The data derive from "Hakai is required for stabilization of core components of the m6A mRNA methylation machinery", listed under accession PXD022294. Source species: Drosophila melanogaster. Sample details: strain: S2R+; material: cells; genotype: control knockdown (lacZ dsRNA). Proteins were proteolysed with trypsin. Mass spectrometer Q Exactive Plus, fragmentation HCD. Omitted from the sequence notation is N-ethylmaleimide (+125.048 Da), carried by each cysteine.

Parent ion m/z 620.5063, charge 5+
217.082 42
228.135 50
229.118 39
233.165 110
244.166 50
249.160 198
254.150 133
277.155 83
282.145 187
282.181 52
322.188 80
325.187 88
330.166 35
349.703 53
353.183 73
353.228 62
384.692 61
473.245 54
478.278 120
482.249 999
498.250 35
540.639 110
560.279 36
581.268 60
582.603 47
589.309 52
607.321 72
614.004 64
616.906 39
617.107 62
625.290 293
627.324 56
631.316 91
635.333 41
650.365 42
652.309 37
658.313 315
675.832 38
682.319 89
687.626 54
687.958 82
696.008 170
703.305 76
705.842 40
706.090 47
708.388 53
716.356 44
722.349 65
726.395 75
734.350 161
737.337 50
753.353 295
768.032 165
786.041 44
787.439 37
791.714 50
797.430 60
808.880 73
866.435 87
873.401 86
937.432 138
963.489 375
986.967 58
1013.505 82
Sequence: FIGHATVATDLVQESNRQFSEHAEQQR (90%)
Modified residues: none
Chemical formula: C132H204N42O45
Calculated mass: 3097.4966 Da
Share of listed intensity explained: 36%
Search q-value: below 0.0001
Protein match: Microtubule dependent motor protein (Klp61F, Q0PQ31)
Residues: 880-906
Measured neutral mass: 3097.495 Da
Matched peaks: y4 at 560.279; y5 +A at 631.316; y6++ +H at 384.692; y13++ at 808.880; y14++ +E at 873.401; y14+++ at 582.603; y15++ +Q at 937.432; y15+++ at 625.290; y16++ +V at 986.967; y16+++ at 658.313; y17+++ +L at 696.008; y18+++ +D at 734.350; y19+++ +T at 768.032; y20+++ +A at 791.714; b6 at 627.324; b7 +V at 726.395; b8 +A at 797.430; b10 +TD at 1013.505; b7-H2O at 708.388; b10-H2O++ at 498.250; a2 at 233.165; prec-H2O^5 at 616.906; prec-NH3^5 at 617.107; int. TDL at 330.166
Probably co-isolated: LYPLATGDFSR [z=2] - b2 at 277.155; y5 at 581.268; y6 at 682.319; y7 at 753.353; y8 at 866.435; y9 at 963.489